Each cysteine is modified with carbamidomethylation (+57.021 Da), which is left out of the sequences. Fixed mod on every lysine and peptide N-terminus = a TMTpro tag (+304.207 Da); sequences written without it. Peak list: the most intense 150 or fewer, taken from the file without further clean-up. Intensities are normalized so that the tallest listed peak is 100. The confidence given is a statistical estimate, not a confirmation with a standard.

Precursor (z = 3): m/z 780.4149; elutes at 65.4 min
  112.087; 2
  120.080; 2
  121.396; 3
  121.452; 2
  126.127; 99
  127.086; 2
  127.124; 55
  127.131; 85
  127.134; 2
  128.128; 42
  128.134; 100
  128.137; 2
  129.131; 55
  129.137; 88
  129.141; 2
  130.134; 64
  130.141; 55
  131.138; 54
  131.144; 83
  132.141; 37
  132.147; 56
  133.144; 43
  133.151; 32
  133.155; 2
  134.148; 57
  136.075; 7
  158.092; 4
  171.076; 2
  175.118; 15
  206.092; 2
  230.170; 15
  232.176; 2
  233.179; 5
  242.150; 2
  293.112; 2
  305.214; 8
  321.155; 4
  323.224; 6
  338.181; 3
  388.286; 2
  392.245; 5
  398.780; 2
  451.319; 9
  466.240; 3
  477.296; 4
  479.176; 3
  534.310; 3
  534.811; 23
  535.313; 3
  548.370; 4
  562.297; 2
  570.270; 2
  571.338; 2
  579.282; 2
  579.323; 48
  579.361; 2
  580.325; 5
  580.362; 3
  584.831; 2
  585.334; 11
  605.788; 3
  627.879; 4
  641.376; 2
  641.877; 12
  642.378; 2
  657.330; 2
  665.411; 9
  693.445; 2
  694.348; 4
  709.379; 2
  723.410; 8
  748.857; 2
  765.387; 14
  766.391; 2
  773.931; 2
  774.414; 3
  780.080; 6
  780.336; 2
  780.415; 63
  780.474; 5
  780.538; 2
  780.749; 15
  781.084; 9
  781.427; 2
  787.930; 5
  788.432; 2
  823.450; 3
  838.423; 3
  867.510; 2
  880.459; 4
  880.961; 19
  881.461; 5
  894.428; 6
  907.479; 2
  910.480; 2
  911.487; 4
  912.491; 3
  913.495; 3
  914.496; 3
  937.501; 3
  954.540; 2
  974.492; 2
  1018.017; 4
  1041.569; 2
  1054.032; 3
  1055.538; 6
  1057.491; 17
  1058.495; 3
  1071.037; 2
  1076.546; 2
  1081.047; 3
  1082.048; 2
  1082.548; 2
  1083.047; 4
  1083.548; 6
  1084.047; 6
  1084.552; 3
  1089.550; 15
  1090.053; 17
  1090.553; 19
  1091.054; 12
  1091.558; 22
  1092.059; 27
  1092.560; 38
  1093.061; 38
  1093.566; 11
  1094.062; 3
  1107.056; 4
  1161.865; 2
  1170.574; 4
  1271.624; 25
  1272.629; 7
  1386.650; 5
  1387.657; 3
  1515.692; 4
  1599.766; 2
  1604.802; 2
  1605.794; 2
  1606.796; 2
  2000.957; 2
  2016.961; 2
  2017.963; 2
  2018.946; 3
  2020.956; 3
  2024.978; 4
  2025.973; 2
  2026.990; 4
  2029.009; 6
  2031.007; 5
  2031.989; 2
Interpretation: SKEDTIYEADLQYR
Assignment confidence: very high, 99%
Alternative assignments: -
PTMs: only the fixed ones | Molecular formula: C91[13C]14H165N21[15N]4O34 | Calculated mass: 2338.2302 Da | Cleavages seen: 13 of 13 | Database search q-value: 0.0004 | Source protein: Integrin alpha-1 (ITGA1, P56199) | Species: Homo sapiens | Order not fixed by the main ion series: none
Fragment annotation: 112.087 = R-NH3 immonium, 126.127 = tag reporter, 127.124 = tag reporter, 127.131 = tag reporter, 127.134 = tag reporter, 128.128 = tag reporter, 128.134 = tag reporter, 128.137 = tag reporter, 129.131 = tag reporter, 129.137 = tag reporter, 129.141 = tag reporter, 130.134 = tag reporter, 130.141 = tag reporter, 131.138 = tag reporter, 131.144 = tag reporter, 132.141 = tag reporter, 132.147 = tag reporter, 133.144 = tag reporter, 133.151 = tag reporter, 133.155 = tag reporter, 134.148 = tag reporter, 136.075 = Y immonium, 158.092 = y1-NH3, 175.118 = y1, 242.150 = internal LQ, 293.112 = internal YE, 305.214 = intact tag, 321.155 = y2-NH3, 338.181 = y2, 392.245 = b1, 466.240 = y3, 477.296 = b3^2+, 479.176 = internal YEAD, 534.811 = b4^2+, 535.313 = b4^2+ isotope, 562.297 = y4-NH3, 579.323 = y4, 580.325 = y4 isotope, 585.334 = b5^2+, 641.877 = b6^2+, 642.378 = b6^2+ isotope, 694.348 = y5, 723.410 = b7^2+, 765.387 = y6, 766.391 = y6 isotope, 774.414 = precursor-H2O^3+, 780.415 = precursor^3+, 780.749 = precursor^3+ isotope, 781.084 = precursor^3+ 2nd isotope, 787.930 = b8^2+, 788.432 = b8^2+ isotope, 823.450 = b9^2+, 880.961 = b10^2+, 881.461 = b10^2+ isotope, 894.428 = y7, 937.501 = b11^2+, 974.492 = y13^2+, 1057.491 = y8, 1058.495 = y8 isotope, 1170.574 = y9, 1271.624 = y10, 1272.629 = y10 isotope, 1386.650 = y11, 1387.657 = y11 isotope, 1515.692 = y12

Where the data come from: The sample was prepared from Homo sapiens. Enzyme used for proteolysis: trypsin. Fragment spectra were generated by HCD and measured on Orbitrap Exploris 480.